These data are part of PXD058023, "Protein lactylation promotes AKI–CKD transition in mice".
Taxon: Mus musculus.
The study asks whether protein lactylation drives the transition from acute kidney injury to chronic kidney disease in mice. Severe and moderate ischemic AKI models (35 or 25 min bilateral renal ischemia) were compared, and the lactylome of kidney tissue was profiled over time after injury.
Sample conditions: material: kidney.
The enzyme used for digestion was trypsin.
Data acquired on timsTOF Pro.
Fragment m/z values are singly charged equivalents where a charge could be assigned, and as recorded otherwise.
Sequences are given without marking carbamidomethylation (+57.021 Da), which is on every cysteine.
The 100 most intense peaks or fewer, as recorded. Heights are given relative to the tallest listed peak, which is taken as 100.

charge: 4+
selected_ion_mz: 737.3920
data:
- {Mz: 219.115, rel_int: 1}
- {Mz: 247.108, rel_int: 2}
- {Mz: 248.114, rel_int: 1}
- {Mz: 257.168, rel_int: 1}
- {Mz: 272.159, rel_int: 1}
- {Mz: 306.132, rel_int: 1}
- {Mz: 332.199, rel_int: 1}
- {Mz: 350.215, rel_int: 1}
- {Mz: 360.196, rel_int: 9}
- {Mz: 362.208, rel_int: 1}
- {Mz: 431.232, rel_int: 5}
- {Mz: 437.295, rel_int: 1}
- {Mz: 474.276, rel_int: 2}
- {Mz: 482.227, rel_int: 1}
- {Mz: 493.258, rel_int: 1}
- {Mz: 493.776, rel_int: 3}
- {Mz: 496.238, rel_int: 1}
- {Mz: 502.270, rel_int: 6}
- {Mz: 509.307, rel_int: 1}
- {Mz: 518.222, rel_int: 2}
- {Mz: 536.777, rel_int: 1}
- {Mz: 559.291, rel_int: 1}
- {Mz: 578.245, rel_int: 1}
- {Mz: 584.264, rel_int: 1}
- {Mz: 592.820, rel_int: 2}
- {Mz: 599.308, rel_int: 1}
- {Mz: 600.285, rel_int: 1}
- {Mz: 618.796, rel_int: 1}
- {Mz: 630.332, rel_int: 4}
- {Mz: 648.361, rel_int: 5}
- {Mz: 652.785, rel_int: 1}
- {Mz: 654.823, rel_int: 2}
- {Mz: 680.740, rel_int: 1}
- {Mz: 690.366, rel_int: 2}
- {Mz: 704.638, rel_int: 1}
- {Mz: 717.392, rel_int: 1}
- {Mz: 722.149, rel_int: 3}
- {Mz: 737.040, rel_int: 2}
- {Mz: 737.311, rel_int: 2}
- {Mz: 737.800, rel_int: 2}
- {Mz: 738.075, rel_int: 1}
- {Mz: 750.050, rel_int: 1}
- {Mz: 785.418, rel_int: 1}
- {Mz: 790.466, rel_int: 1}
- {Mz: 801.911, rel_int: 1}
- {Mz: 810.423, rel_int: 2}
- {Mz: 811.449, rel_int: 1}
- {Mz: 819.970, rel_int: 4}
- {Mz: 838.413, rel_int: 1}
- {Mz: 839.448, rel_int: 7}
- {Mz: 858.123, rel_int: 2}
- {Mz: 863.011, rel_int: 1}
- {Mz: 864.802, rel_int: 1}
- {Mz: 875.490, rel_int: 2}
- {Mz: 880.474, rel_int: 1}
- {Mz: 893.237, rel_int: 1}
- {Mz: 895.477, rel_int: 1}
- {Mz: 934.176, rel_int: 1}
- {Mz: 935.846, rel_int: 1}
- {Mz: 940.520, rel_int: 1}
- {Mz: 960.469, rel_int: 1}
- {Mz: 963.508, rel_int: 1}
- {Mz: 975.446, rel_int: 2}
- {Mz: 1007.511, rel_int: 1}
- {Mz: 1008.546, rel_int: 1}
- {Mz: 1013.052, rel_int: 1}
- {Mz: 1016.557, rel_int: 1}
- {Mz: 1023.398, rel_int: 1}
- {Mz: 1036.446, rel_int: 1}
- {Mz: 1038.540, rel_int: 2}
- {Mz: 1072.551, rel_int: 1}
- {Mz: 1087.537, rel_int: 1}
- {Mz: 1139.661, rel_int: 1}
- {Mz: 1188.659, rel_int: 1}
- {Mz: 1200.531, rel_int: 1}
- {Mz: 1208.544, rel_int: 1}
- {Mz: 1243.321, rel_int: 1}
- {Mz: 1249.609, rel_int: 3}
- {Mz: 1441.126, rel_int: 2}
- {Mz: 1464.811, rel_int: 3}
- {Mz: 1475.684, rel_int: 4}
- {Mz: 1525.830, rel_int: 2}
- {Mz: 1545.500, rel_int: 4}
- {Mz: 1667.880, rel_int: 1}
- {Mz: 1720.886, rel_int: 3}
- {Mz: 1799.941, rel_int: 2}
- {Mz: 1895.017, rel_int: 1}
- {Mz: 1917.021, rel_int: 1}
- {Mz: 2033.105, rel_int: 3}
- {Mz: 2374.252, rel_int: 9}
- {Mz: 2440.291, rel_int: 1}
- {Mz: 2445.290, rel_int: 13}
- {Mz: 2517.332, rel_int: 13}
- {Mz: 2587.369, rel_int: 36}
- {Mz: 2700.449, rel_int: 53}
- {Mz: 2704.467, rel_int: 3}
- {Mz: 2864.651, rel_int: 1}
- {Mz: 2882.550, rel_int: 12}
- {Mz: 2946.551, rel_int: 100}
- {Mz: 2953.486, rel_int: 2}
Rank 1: M(+15.99)VLAAAGGVEHQQLLDLAQK(+72.02)HLSSVSR
Confidence in the match: strong, 85%
Molecular formula: C126H212N38O41S | Precursor error: -0.1 ppm | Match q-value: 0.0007 | Source protein: Cytochrome b-c1 complex subunit 1, mitochondrial (Uqcrc1, Q9CZ13) | Protein positions: 229-255 | Precursor neutral mass: 2945.539 Da
Matched peaks:
ion	m/z
a2	219.115
b2	247.108
a3	332.199
b3	360.196
b4	431.232
a5	474.276
b5	502.270
b6-CH4SO	509.307
y10²⁺	592.820
b7	630.332
y6	648.361
b13²⁺	654.823
y7	785.418
y14-NH3²⁺	811.449
y14²⁺	819.970
y23³⁺	839.448
y15-NH3²⁺	875.490
y17²⁺	1016.557
b20-H2O²⁺	1072.551
y13	1525.830
y16	1895.017
y21	2374.252
y22	2445.290
y24	2587.369
y25	2700.449
prec	2946.551